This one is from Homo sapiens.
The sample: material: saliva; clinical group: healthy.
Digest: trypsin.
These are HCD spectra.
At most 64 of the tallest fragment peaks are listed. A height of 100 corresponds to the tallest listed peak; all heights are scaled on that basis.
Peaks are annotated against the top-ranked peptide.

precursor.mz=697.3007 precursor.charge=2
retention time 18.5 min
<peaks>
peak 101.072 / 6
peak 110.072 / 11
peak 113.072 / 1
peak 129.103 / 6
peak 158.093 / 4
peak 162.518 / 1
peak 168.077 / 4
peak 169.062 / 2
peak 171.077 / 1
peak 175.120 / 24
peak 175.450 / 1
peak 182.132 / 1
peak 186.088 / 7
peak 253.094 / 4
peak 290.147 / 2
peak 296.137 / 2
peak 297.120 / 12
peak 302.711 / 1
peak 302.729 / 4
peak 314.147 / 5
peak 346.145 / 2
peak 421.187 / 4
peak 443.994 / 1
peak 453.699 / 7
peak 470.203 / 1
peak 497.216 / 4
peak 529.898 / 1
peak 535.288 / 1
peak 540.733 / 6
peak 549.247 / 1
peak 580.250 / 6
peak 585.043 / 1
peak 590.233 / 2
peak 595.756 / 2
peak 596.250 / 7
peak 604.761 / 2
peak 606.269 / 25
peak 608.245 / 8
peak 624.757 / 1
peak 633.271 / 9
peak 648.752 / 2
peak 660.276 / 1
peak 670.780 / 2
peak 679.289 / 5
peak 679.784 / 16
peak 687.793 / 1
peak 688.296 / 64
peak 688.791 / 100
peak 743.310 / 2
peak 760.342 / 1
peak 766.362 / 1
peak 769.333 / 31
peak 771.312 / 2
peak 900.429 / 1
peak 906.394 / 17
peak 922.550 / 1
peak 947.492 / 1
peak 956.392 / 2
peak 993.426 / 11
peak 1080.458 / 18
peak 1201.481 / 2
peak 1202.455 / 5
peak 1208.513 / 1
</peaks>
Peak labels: 175.120 y1 | 290.147 y2 | 421.187 y3 | 549.247 y4 | 606.269 y5 | 769.333 y6 | 906.394 y7 | 453.699 y7++ | 993.426 y8 | 497.216 y8++ | 1080.458 y9 | 540.733 y9++ | 1208.513 y10 | 604.761 y10++ | 633.271 y11++ | 186.088 b2 | 314.147 b3 | 595.756 y10-H2O++ | 596.250 y10-NH3++ | 624.757 y11-NH3++ | 168.077 b2-H2O | 169.062 b2-NH3 | 296.137 b3-H2O | 297.120 b3-NH3 | 470.203 b5-H2O | 608.245 b6-NH3 | 771.312 b7-NH3 | 956.392 b9-NH3 | 1201.481 b11-H2O | 1202.455 b11-NH3 | 101.072 a1 | 158.093 a2 | 688.296 p-H2O++ | 688.791 p-NH3++ | 110.072 imm. H
Assignment: QGQSSHYGQMDR
P(correct): 99%
Alternative assignments: -
PTMs: none; Chemical formula: C55H84N20O21S; Mass error: +2.0 ppm; Source protein: Repetin (RPTN, Q6XPR3); Residues: 337-348; Taxon: Homo sapiens; Neutral mass: 1392.587 Da